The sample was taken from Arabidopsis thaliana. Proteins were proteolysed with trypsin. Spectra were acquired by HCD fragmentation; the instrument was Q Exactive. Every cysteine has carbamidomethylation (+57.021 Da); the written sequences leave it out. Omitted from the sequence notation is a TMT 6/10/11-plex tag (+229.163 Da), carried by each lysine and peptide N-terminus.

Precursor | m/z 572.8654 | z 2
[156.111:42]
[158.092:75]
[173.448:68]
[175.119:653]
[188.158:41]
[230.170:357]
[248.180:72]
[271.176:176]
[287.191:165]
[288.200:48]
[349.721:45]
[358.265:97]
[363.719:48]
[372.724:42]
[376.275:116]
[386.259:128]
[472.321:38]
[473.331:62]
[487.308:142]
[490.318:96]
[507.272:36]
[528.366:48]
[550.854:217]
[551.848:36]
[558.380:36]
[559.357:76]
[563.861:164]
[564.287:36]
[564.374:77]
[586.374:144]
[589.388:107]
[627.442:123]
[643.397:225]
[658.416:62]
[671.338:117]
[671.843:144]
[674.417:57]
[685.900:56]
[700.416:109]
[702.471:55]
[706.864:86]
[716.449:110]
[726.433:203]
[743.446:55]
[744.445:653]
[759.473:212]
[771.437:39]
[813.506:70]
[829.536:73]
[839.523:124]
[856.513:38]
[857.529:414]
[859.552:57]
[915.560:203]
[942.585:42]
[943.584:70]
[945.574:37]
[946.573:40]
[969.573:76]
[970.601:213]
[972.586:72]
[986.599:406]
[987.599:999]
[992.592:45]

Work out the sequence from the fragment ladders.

Precursor: m/z 572.8654; charge: 2+; neutral mass: 1143.716 Da.

With water plus a proton (19.018) as the starting point, the y ladder from the C-terminus reads:
y1 175.119: +156.101 = R
y2 288.200: +113.081 = L/I
y ion 559.357: +271.157 = residues left unassigned
y ion 658.416: +99.059 = V
y ion 759.473: +101.057 = T
What remains between the final y ion and the whole peptide (MH+)? 385.25 = a gap consistent with R, or G + V, after taking off the terminal +229.16

b-ion series, N-terminus onward, starting at 1.007 (a proton):
b1 287.191: +286.184 = G with the terminal +229.16
b2 386.259: +99.068 = V
b3 487.308: +101.049 = T
b4 586.374: +99.066 = V
b5 643.397: +57.023 = G
b6 744.445: +101.048 = T
b7 857.529: +113.084 = L/I
b8 970.601: +113.072 = L/I
Between the last b ion and the whole peptide (MH+ - H2O): 156.11 = R

For the matched peptide, GVTVGTIIR, the calculated mass is 1143.718 Da. The steps do not tell L from I, so the letters chosen there are not shown by the ladders.

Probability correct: 99%
Explained peaks:
175.119 y1+
288.200 y2+
559.357 y5+
658.416 y6+
759.473 y7+
287.191 b1+
386.259 b2+
487.308 b3+
586.374 b4+
643.397 b5+
744.445 b6+
857.529 b7+
970.601 b8+
158.092 y1-NH3+
271.176 y2-NH3+
726.433 b6-H2O+
839.523 b7-H2O+
358.265 a2+
558.380 a4+
716.449 a6+
829.536 a7+
563.861 parent-H2O++
230.170 whole tag